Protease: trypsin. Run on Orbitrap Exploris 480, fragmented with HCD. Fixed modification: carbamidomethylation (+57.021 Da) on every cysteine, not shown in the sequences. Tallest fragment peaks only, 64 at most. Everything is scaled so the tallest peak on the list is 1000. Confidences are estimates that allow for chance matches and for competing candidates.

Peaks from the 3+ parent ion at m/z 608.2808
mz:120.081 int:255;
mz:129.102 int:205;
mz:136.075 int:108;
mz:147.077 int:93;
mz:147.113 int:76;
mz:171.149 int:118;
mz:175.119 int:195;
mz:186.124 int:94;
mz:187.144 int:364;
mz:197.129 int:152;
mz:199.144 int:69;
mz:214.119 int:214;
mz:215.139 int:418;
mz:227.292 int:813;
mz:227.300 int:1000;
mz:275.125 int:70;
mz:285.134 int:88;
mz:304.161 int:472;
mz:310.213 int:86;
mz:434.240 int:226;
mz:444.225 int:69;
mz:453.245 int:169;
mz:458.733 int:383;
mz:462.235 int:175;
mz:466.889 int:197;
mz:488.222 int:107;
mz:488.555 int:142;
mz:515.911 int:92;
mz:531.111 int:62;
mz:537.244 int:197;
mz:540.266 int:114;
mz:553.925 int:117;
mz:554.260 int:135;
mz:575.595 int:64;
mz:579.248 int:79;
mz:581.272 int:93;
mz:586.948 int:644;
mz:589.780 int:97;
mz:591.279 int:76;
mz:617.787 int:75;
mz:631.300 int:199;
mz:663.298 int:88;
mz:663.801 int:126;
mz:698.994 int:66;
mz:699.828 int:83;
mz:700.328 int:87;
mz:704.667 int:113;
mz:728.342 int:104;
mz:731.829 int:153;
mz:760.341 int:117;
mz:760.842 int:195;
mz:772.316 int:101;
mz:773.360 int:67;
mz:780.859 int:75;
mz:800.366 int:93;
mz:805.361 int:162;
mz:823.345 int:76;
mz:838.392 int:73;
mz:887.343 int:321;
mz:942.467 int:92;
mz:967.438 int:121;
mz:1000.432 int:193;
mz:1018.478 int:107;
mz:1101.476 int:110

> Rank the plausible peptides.
1) VNFHM(+15.99)FDVGGQRDER, 99%

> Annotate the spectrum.
- immonium F, 120.081
- y1, 175.119
- a2, 186.124
- b2, 214.119
- y2, 304.161
- y8 2+, 458.733
- y12 3+, 488.222
- y12 3+ 13C, 488.555
- y13 3+, 537.244
- y10-NH3 2+, 581.272
- p-CH4SO 3+, 586.948
- y10 2+, 589.780
- y11-CH4SO 2+, 631.300
- y11 2+, 663.298
- y11 2+ 13C, 663.801
- y12-CH4SO 2+, 699.828
- y12-CH4SO 2+ 13C, 700.328
- y12 2+, 731.829
- b13 2+, 760.341
- b13 2+ 13C, 760.842
- y13-CH4SO 2+, 773.360
- y7-NH3, 800.366
- y13 2+, 805.361